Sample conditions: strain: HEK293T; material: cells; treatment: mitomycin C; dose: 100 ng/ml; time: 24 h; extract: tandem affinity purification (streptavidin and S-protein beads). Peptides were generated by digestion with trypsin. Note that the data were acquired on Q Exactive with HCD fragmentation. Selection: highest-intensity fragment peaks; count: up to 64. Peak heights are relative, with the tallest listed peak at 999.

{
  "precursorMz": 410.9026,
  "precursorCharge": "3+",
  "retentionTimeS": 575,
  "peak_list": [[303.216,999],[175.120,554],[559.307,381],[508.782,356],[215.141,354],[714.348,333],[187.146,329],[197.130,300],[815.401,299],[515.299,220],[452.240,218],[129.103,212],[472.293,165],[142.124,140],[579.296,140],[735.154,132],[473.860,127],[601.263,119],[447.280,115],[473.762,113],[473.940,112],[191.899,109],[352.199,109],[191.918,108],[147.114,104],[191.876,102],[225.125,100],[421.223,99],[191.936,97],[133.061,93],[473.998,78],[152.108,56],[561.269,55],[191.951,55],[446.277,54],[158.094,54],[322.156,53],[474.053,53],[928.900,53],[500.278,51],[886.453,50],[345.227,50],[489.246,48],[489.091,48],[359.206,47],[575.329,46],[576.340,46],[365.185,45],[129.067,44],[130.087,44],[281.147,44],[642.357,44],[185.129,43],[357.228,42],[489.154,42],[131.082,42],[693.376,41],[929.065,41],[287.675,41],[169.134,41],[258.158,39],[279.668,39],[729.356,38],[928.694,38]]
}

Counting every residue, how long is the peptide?
Number of residues: 10.

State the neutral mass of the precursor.
It comes to 1229.686 Da, via (m/z − 1.00728) × 3.

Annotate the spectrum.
[(303.216, "y2"), (175.120, "y1"), (559.307, "y9++"), (508.782, "y8++"), (215.141, "b2"), (187.146, "a2"), (197.130, "b2-H2O"), (815.401, "y6-NH3"), (452.240, "y7++"), (352.199, "y5++"), (158.094, "y1-NH3"), (886.453, "y7-NH3"), (185.129, "int(IA)"), (287.675, "y4++")]

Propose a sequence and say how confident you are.
LTIAEERDKR
Reliability: very strong

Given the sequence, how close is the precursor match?
A theoretical m/z of 410.8982 puts the error at +10.7 ppm.

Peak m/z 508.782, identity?
The peak at m/z 508.782 is assigned to y8++, which represents the last 8 residues (IAEERDKR), charge 2+.

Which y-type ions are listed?
y1, y2, y4, y5, y7, y8 and y9.

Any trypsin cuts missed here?
2 left uncut: after R7 and K9.